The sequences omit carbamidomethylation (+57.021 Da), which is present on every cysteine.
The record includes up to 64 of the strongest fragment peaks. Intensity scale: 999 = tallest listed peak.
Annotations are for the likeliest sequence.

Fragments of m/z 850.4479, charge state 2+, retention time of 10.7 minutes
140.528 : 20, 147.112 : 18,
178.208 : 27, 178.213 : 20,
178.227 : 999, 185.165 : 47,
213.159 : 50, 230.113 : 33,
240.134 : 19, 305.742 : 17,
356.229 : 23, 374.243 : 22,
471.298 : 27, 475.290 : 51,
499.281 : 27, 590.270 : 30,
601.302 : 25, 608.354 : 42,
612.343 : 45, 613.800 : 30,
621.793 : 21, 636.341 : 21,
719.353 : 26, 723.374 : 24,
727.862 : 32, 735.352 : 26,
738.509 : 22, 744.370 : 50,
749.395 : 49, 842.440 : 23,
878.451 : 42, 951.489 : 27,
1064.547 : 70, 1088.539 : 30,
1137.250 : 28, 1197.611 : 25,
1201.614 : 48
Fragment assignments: 147.112 y1+ +K, 374.243 y3+ +QV, 475.290 y4+ +T, 612.343 y5+ +H, 749.395 y6+ +H, 878.451 y7+ +E, 1064.547 y9+ +SV, 1201.614 y10+ +H, 601.302 y10++, 744.370 y13++ +TNA, 213.159 b2+ +VL, 499.281 b5+ +TNA, 636.341 b6+ +H, 723.374 b7+ +S, 951.489 b9+ +VE, 1088.539 b10+ +H, 727.862 b13++ +HTQ, 356.229 y3-H2O+, 735.352 y13-H2O++, 719.353 b13-NH3++, 185.165 a2+, 608.354 a6+
Match: VLTNAHSVEHHTQVK (confidence 0.99)
Modifications: none
Chemical formula: C73H118N24O23
Precursor mass error: +0.6 ppm
Backbone bonds with an ion: 11 of 14
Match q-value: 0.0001
Precursor neutral mass: 1698.881 Da
Residues whose order the peaks leave open: V1-L2, T3-A5

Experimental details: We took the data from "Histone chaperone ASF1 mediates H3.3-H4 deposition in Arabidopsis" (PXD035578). Source species: Arabidopsis thaliana. Conditions of this sample: strain: Col-0; method: IP-MS, 140 min gradient, Orbitrap. Proteins were proteolysed with trypsin. For these spectra the fragmentation method was HCD.